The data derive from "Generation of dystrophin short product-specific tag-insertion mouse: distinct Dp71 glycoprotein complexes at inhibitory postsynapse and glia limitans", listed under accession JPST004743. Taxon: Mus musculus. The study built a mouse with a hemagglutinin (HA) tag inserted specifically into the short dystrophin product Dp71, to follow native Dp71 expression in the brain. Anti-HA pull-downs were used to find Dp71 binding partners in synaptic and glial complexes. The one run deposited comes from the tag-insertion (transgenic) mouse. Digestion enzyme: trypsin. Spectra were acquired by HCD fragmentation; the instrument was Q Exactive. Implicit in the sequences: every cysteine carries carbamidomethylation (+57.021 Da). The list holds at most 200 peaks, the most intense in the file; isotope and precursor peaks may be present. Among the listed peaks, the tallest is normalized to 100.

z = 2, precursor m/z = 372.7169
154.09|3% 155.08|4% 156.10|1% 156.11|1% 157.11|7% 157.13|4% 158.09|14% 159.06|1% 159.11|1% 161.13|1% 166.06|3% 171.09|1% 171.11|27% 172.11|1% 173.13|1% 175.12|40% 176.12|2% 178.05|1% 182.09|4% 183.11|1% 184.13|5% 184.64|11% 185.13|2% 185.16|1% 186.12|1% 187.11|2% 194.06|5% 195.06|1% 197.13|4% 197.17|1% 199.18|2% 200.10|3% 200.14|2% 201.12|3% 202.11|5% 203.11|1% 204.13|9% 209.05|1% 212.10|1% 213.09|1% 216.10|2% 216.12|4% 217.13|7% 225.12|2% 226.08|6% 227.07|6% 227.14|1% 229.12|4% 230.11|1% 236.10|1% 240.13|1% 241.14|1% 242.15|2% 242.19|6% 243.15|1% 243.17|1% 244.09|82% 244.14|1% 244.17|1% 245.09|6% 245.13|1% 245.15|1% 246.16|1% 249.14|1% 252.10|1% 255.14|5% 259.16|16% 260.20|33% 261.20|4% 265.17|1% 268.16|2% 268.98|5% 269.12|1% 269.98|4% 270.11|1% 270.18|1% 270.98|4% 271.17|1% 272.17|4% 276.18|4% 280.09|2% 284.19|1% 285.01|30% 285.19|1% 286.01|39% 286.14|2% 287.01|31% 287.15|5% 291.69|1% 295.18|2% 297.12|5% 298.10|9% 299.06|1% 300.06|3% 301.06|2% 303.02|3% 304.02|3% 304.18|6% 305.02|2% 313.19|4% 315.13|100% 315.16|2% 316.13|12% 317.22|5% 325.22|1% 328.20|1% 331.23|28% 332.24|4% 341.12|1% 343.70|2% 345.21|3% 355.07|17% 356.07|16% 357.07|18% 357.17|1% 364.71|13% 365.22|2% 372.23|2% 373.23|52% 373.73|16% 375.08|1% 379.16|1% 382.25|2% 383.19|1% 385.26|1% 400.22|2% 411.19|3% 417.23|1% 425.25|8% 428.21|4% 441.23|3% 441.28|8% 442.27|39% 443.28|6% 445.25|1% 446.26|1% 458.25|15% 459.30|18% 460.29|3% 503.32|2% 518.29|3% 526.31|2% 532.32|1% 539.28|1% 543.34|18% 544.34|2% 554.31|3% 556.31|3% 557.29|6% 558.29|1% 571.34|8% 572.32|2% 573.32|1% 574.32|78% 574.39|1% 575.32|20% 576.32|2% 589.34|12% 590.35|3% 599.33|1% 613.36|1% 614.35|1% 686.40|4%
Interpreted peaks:
y2 +LK: 260.20
y3 +A: 331.23
y4 +Q: 459.30
y5 +D: 574.32
b2 +GL: 171.11
b3 +D: 286.14
y2-H2O: 242.19
y2-NH3: 243.17
y4-H2O: 441.28
y5-H2O: 556.31
y5-NH3: 557.29
internal QAL: 313.19
internal DQA: 315.13
internal LDQA: 428.21
y2 M+1: 261.20
internal DQA M+1: 316.13
y3 M+1: 332.24
y4 M+1: 460.29
y5-NH3 M+1: 558.29
y5 M+1: 575.32
y5 M+2: 576.32
Call: GLDQALK
Probability: 0.70
Other possibilities: another sequence or form - 0.30
Observed mass: 743.419 Da